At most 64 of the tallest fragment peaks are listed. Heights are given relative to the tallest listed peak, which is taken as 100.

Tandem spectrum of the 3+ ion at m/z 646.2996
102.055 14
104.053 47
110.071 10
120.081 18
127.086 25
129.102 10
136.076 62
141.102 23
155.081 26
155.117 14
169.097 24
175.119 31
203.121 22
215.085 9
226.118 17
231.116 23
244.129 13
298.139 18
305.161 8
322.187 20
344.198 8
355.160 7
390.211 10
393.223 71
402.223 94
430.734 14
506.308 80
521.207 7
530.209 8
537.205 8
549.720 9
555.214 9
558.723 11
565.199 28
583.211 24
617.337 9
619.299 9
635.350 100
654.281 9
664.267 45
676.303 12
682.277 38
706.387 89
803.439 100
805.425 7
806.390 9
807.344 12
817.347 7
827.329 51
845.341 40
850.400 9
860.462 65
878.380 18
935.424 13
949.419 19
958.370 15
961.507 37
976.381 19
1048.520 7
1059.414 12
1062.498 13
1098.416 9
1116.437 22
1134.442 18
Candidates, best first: {"ESDNHVYMTGPAEIAFR": "confident, 99%"}
PTMs: none; Formula: C84H125N23O28S; Calculated monoisotopic mass: 1935.8785 Da; Precursor mass error: -0.8 ppm; Explained intensity: 84%; Measured neutral mass: 1935.877 Da; Stretches of unproven order: E1-H5
Fragment ions: a1 at 102.055, imm M at 104.053, imm H at 110.071, imm F at 120.081, GP-CO internal at 127.086, imm Y at 136.076, PA-CO internal at 141.102, GP internal at 155.081, PA internal at 169.097, y1 at 175.119, GPA internal at 226.118, PAE internal at 298.139, y2-NH3 at 305.161, y2 at 322.187, GPAE internal at 355.160, y3 at 393.223, y7(2+) at 402.223, y8(2+) at 430.734, y4 at 506.308, b9-H2O(2+) at 530.209, a5 at 555.214, b10-H2O(2+) at 558.723, b5-H2O at 565.199, b5 at 583.211, y5-H2O at 617.337, y11-H2O(2+) at 619.299, y5 at 635.350, a6 at 654.281, b6-H2O at 664.267, b6 at 682.277, y6 at 706.387, y7 at 803.439, a7 at 817.347, b7-H2O at 827.329, b7 at 845.341, y8 at 860.462, b8-H2O at 958.370, y9 at 961.507, b8 at 976.381, b9-H2O at 1059.414, b10-H2O at 1116.437, b10 at 1134.442
Apparently also in the isolation window: VMLAAMGNDWGK, charge 2, m/z 646.81; its peaks: b2 at 231.116, b3 at 344.198, y3 at 390.211, y6 at 676.303, y7 at 807.344, y8 at 878.380, y9 at 949.419, y10 at 1062.498

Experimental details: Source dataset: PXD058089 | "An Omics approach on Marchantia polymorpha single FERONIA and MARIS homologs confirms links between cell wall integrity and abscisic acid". Taxon: Marchantia polymorpha. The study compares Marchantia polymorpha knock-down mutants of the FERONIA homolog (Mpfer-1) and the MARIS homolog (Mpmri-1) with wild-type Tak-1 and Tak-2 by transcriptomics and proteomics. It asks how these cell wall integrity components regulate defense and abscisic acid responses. enzyme=trypsin. Fragment spectra were generated by HCD and measured on Q Exactive Plus.